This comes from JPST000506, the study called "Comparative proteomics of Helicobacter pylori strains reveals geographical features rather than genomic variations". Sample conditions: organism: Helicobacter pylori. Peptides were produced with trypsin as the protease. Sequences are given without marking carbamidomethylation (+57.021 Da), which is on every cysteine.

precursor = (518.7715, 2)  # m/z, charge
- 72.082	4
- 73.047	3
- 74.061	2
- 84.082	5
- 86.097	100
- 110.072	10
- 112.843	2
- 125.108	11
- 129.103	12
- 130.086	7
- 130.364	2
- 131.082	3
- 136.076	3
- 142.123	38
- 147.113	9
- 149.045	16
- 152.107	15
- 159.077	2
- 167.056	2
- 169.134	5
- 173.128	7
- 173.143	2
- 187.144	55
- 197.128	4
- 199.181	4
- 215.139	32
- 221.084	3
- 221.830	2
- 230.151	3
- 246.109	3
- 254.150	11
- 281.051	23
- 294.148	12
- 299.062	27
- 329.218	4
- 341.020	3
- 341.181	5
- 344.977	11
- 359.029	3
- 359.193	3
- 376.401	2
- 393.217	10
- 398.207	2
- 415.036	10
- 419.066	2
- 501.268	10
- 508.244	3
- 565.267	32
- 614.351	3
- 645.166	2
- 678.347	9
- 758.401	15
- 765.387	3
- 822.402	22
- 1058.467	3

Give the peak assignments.
  72.082 imm V
  74.061 imm T
  84.082 imm K-17
  86.097 imm L/I
  129.103 y1-18
  130.086 y1-17
  131.082 TG-28 internal
  147.113 y1
  159.077 TG internal
  187.144 a2
  197.128 b2-18
  215.139 b2
  230.151 y2-64
  246.109 TGS internal
  254.150 b3-18
  294.148 y2
  329.218 y3-64
  341.181 b4-18
  359.193 b4
  393.217 y3
  501.268 y5-64
  508.244 y4
  565.267 y5
  614.351 y6-64
  678.347 y6
  758.401 y8-64
  765.387 y7
  822.402 y8

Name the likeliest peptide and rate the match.
LTGSLGDVM[+15.9949]K - very high, 99%

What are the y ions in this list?
y1, y2, y3, y4, y5, y6, y7 and y8.

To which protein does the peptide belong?
Lon protease (lon, P55995, Helicobacter pylori), residues 670 to 679.